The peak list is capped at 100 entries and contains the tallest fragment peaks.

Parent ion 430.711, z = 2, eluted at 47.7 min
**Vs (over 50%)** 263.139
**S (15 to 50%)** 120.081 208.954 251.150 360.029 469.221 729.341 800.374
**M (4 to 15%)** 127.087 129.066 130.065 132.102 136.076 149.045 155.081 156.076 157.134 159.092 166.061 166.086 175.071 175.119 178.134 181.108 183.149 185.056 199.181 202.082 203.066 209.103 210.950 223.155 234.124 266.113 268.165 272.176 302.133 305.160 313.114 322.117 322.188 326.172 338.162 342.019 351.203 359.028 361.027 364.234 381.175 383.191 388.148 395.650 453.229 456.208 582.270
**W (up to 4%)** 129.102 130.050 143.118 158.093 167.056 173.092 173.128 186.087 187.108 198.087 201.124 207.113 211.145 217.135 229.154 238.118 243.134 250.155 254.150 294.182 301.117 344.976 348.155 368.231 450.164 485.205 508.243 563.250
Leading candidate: DSQGPLPF [0.98]
Modifications: none
Elemental formula: C39H57N9O13
Calculated monoisotopic mass: 859.4076 Da
Explained intensity: 27%
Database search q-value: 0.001
From protein: Mitochondrial dicarboxylate carrier (Slc25a10, Q9QZD8)
Taxon: Mus musculus
Measured neutral mass: 859.407 Da
Residues the ladder does not order: D1-S2, Q3-G4, P5-L6
Peak labels: 120.081 (imm F), 166.086 (y1), 175.071 (a2), 185.056 (b2-H2O), 203.066 (b2), 263.139 (y2), 268.165 (internal-GPL), 313.114 (b3-H2O), 388.148 (b4)

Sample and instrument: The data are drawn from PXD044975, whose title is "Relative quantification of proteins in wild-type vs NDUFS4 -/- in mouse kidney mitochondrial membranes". Sample species: Mus musculus. Experimental condition: material: kidney mitochondrial membranes; genotype: Ndufs4 knockout (-/-); health: Leigh syndrome model; time: age 4-5 weeks. enzyme=trypsin. Acquisition: HCD on Q Exactive HF.